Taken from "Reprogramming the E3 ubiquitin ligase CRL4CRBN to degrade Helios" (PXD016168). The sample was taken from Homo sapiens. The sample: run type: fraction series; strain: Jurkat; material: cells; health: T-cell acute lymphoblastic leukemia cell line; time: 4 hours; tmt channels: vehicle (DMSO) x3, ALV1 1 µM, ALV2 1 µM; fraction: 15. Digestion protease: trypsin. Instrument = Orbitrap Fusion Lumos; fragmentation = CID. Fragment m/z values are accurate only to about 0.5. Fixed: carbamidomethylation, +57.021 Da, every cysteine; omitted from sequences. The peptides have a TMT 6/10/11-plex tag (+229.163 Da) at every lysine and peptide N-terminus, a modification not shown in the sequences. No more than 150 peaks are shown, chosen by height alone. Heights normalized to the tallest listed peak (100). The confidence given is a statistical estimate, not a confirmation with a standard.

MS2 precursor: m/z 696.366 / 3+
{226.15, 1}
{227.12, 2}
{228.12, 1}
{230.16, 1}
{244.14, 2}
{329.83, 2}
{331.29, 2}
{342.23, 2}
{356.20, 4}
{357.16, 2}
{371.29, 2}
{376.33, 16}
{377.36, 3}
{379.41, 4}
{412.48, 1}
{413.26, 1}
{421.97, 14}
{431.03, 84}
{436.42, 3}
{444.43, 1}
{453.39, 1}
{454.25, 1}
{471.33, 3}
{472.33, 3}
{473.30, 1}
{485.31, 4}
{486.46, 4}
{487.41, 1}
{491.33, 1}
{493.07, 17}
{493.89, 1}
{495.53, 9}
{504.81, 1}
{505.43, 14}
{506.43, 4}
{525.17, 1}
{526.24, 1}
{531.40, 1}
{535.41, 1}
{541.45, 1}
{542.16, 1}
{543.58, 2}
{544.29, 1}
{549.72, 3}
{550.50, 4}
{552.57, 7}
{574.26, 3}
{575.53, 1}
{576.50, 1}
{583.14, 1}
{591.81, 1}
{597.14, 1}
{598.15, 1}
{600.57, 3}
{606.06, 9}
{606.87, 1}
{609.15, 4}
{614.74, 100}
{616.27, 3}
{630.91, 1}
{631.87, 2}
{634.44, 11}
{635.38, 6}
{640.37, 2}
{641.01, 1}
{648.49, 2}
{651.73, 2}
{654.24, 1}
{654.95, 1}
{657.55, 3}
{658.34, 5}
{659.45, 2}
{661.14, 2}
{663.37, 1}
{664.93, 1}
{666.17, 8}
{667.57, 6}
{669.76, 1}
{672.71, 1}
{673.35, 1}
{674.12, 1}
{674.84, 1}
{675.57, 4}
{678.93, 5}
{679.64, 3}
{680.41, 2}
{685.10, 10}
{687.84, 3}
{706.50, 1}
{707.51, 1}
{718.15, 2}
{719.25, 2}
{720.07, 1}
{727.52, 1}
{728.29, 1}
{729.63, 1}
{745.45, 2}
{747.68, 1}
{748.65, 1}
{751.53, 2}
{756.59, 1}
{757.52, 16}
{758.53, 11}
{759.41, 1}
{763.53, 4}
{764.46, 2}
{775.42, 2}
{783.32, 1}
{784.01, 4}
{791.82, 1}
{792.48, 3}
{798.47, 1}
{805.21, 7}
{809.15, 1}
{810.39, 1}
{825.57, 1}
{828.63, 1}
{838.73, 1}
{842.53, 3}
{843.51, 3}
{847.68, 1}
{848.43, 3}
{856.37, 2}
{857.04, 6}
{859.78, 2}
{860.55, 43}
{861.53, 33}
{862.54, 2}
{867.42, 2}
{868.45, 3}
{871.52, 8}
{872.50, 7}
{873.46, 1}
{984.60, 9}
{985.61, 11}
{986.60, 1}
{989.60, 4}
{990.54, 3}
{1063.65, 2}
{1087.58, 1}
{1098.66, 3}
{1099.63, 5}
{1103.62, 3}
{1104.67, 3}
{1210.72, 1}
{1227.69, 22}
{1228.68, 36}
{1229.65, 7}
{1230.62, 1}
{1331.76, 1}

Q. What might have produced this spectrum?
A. NQWVNLNEPEEEK [99%]

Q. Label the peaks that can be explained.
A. 376.33 y(1), 377.36 y(1)+i, 431.03 y(5)(2+), 493.07 b(6)(2+), 495.53 y(6)(2+), 505.43 y(2), 506.43 y(2)+i, 552.57 y(7)(2+), 614.74 b(8)(2+), 634.44 y(3), 635.38 y(3)+i, 658.34 b(3), 659.45 b(3)+i, 666.17 y(9)(2+), 757.52 b(4), 763.53 y(4), 764.46 y(4)+i, 842.53 y(5)-H2O, 860.55 y(5), 871.52 b(5), 984.60 b(6), 989.60 y(6), 1098.66 b(7), 1103.62 y(7), 1227.69 b(8)

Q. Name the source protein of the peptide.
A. Protein transport protein Sec16A (SEC16A, O15027), residues 2138 to 2150.

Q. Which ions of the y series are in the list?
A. y1, y2, y3, y4, y5, y6, y7 and y9.

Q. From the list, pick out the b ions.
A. b3, b4, b5, b6, b7 and b8.

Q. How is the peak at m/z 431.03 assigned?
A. The signal at m/z 431.03 corresponds to y(5)(2+), namely the last 5 residues (PEEEK), charge 2+.